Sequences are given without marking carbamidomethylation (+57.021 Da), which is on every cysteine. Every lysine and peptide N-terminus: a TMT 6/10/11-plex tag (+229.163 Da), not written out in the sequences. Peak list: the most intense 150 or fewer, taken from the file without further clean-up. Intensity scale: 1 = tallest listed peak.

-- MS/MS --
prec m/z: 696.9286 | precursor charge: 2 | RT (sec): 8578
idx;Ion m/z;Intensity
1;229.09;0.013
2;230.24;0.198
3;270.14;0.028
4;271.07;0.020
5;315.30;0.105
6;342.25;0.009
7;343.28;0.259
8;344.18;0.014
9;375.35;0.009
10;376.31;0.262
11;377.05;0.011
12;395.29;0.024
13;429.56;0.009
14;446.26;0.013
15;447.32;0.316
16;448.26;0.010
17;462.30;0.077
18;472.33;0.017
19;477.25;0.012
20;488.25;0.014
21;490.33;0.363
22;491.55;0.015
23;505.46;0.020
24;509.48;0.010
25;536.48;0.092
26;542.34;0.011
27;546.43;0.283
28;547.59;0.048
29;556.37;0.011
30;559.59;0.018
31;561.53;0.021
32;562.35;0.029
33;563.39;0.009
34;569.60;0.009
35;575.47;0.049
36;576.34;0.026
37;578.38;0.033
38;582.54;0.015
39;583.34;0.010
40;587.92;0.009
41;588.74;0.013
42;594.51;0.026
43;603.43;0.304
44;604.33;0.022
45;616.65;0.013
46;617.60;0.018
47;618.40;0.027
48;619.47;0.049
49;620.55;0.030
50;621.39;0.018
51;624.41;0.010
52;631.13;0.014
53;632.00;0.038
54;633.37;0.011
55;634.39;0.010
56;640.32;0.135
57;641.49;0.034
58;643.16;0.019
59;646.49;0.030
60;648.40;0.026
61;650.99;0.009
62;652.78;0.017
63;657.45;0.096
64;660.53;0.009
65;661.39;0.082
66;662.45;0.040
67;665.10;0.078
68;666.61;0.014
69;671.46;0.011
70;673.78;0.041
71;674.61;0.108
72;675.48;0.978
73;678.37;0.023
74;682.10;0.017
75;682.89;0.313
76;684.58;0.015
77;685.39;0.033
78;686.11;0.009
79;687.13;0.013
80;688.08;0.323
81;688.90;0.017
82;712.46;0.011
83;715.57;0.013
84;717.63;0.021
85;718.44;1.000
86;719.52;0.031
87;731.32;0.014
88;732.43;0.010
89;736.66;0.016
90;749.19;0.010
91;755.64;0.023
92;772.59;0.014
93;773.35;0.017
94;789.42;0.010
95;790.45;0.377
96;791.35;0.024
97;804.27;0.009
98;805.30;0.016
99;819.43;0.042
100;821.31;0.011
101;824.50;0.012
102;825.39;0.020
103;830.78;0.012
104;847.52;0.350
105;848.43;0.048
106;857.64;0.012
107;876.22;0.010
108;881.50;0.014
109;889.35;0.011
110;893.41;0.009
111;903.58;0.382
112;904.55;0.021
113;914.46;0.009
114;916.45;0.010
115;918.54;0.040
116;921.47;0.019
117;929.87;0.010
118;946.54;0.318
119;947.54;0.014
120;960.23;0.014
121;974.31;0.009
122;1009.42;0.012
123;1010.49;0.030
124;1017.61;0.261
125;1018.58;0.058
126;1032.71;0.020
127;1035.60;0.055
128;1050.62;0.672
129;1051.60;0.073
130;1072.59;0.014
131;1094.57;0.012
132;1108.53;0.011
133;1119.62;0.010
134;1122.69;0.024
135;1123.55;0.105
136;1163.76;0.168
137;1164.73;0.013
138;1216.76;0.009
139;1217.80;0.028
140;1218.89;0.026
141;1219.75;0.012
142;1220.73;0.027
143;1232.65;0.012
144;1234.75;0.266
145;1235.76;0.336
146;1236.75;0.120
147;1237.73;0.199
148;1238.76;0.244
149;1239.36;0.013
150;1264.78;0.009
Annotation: y1 +K 376.31, y2 +A 447.32, y3 +V 546.43, y4 +E 675.48, y5 +D 790.45, y6 +L 903.58, y7 +F 1050.62, b1 +L 343.28, b2 +F 490.33, b3 +L 603.43, b4 +D 718.44, b5 +E 847.52, b6 +V 946.54, b7 +A 1017.61, y4-H2O 657.45, a1 315.30, a2 462.30, a3 575.47, a6 918.54, prec-H2O 2+ 688.08, y2 isotope 448.26, y3 isotope 547.59, b3 isotope 604.33, b4 isotope 719.52, y5 isotope 791.35, b5 isotope 848.43, y6 isotope 904.55, b6 isotope 947.54, b7 isotope 1018.58, y7 isotope 1051.60
Leading candidate: LFLDEVAK
Confidence in the match: 99%
Could also be: none
Share of listed intensity explained: 63%; Order not shown by the fragments: none

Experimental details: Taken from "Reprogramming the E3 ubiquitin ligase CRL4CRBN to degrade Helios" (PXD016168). Sample: Homo sapiens. The sample: run type: fraction series; strain: Jurkat; material: cells; health: T-cell acute lymphoblastic leukemia cell line; time: 4 hours; tmt channels: vehicle (DMSO) x3, ALV1 1 µM, ALV2 1 µM; fraction: 9. Digested with trypsin. Recorded with CID fragmentation (instrument: Orbitrap Fusion Lumos). Fragment m/z values are accurate only to about 0.5.